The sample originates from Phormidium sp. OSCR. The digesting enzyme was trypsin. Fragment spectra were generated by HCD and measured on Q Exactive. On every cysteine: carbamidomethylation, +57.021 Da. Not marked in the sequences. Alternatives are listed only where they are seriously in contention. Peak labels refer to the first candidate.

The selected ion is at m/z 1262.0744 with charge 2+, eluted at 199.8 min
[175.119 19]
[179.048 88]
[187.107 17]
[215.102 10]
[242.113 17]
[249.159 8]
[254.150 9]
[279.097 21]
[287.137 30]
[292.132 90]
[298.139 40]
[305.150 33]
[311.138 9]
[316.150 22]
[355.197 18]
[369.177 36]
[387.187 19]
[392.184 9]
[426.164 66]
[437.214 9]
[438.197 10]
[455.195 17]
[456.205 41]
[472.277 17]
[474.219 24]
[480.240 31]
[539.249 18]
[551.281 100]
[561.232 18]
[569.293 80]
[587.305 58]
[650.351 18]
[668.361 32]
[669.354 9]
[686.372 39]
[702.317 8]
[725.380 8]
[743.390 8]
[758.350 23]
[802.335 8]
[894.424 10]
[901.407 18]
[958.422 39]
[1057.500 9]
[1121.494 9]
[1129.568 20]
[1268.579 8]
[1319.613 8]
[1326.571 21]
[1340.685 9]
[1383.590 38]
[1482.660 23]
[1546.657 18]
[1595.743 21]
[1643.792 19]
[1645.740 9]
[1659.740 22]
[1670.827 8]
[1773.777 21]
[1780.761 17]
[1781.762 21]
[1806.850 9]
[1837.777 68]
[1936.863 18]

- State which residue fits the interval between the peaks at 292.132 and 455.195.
  The peaks are 163.063 apart, matching tyrosine (Y) with residue mass 163.063.

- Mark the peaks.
  179.05 [y1 +C], 292.13 [y2 +I], 455.20 [y3 +Y], 1780.76 [y15], 1837.78 [y16 +G], 215.10 [b2 +DV], 316.15 [b3 +T], 387.19 [b4 +A], 474.22 [b5 +S], 587.31 [b6 +L], 686.37 [b7 +V], 743.39 [b8 +G], 1643.79 [b17], 1806.85 [b18 +Y], 1773.78 [y16-CH4SO], 298.14 [b3-H2O], 369.18 [b4-H2O], 456.21 [b5-H2O], 569.29 [b6-H2O], 668.36 [b7-H2O], 725.38 [b8-H2O], 187.11 [a2], 254.15 [internal VGP], 279.10 [internal DY], 311.14 [internal YF], 392.18 [internal DYI], 426.16 [internal YFD], 539.25 [internal FDYI], 1781.76 [y15 isotope]

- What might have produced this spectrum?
  DVTASLVGPDAGKEM(ox)GVYFDYIC (prob. 0.99)

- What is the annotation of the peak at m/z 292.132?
  The peak at m/z 292.132 is assigned to y2, which represents the last 2 residues (IC), charge 1+.